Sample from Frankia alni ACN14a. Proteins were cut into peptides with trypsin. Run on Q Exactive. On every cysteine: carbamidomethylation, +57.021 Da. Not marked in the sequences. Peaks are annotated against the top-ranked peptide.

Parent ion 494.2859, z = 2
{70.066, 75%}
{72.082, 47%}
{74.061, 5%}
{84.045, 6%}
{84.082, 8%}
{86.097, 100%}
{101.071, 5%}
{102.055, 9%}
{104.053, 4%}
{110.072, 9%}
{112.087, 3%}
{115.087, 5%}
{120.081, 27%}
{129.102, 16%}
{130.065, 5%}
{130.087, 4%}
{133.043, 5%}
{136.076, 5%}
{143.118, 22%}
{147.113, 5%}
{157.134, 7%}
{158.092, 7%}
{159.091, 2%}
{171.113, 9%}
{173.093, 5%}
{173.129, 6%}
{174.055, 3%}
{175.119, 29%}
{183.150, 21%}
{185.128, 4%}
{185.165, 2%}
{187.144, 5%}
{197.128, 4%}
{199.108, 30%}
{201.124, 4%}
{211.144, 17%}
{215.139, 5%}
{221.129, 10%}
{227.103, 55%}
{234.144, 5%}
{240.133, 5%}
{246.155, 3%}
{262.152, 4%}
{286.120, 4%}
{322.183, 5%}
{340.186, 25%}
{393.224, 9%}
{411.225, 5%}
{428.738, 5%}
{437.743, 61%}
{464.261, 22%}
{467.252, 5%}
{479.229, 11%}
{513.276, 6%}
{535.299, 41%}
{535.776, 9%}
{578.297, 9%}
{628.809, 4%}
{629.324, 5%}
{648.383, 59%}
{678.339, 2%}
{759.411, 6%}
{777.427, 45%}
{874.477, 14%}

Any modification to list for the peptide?
No reportable modification.

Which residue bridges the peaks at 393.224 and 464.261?
Gap 71.037: alanine (A), residue mass 71.037.

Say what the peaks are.
y1 at 175.12; y2 at 246.16; y3 at 393.22; y4 at 464.26; y5 at 535.30; y6 at 648.38; y7 at 777.43; y8 at 874.48; y8(2+) at 437.74; b2 at 211.14; b3 at 340.19; y1-17 at 158.09; y7-18 at 759.41; y8-18(2+) at 428.74; a2 at 183.15; internal-LA-28 at 157.13; internal-LA at 185.13; internal-PE-28 at 199.11; internal-PE at 227.10; internal-PELA at 411.23; Imm-P at 70.07; Imm-E-18 at 84.05; Imm-L/I at 86.10; Imm-E at 102.06; Imm-R-17 at 112.09; Imm-F at 120.08

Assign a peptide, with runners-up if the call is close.
LPELAAFAR (firm)

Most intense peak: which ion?
Peak at m/z 86.097, assigned Imm-L/I: the immonium ion of leucine or isoleucine.

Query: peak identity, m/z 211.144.
The m/z 211.144 peak is b2, meaning the first 2 residues (LP), charge 1+.

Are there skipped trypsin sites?
Zero missed sites.

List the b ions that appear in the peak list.
b2 and b3.